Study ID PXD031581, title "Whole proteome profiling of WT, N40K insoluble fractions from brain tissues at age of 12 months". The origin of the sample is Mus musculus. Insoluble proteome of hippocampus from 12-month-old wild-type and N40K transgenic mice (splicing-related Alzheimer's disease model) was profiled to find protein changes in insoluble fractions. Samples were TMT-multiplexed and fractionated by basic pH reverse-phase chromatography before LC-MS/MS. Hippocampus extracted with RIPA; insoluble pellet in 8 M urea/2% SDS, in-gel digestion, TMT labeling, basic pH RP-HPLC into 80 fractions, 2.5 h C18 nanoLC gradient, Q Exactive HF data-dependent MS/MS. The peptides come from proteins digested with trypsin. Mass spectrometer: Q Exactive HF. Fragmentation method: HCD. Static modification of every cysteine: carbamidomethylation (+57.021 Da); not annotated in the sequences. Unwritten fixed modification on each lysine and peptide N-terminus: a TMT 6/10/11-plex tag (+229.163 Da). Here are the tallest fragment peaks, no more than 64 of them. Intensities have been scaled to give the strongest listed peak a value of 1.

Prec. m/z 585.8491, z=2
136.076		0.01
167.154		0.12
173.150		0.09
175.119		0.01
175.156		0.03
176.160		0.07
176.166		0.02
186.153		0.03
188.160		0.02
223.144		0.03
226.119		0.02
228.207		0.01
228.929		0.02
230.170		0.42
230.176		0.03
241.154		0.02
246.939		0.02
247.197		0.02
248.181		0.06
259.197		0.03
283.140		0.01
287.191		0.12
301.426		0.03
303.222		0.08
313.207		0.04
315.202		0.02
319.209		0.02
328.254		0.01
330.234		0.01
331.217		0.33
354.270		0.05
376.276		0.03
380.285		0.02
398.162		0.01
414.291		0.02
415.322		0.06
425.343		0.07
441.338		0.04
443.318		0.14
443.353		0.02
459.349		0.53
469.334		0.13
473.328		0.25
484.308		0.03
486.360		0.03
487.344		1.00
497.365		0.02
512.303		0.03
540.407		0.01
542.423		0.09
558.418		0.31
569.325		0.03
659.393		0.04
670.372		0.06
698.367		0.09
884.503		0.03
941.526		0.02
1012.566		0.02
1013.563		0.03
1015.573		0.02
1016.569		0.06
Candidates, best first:
#1 GPQGEPK, probability 90%
Modified residues: only the fixed ones | Chemical formula: C46[13C]8H89N11[15N]2O15 | Calculated monoisotopic mass: 1169.6810 Da | Precursor error: +2.2 ppm | Intensity explained: 23% | Bonds covered: 5 of 6 | Protein: G protein regulated inducer of neurite outgrowth 2 (Gprin2, A0A2I3BRN2) | Location: 210-216 | Species: Mus musculus
What each peak is:
| m/z | ion |
|---|---|
| 376.276 | y1 |
| 473.328 | y2 |
| 659.393 | y4 |
| 884.503 | y6 |
| 287.191 | b1 |
| 512.303 | b3 |
| 569.325 | b4 |
| 698.367 | b5 |
| 259.197 | a1 |
| 484.308 | a3 |
| 670.372 | a5 |
| 230.170 | whole tag |